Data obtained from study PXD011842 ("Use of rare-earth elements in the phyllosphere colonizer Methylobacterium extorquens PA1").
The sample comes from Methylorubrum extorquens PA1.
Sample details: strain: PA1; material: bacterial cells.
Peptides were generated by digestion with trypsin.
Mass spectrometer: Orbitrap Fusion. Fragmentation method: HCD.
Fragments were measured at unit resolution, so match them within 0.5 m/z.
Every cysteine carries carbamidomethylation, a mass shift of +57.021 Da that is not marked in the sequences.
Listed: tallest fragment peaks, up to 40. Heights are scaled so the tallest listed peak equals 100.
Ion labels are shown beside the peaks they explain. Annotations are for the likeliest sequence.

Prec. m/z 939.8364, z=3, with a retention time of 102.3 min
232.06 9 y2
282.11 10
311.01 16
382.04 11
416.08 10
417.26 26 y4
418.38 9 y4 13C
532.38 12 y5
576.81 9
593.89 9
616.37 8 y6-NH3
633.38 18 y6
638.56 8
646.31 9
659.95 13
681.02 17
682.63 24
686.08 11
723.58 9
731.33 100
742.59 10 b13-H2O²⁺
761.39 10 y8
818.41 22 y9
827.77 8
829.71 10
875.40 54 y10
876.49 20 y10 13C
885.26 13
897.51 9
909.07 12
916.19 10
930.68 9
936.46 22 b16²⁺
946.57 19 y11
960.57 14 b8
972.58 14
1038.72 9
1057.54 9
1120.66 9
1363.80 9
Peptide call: LRLLYETAPIAFLIEQAGGGATDGQGR, probability 90%
Theoretical neutral mass: 2816.4821 Da
Matched intensity: 40%
Cleavages seen: 9 of 26
From protein: Fructose-1,6-bisphosphatase class 1 (fbp, A9W1C8)
Residues: 271-297
Protein's organism: Methylorubrum extorquens
Neutral mass: 2816.487 Da
Order not fixed by the main ion series: L1-A8, P9-Q16, G20-A21, G24-Q25, G26-R27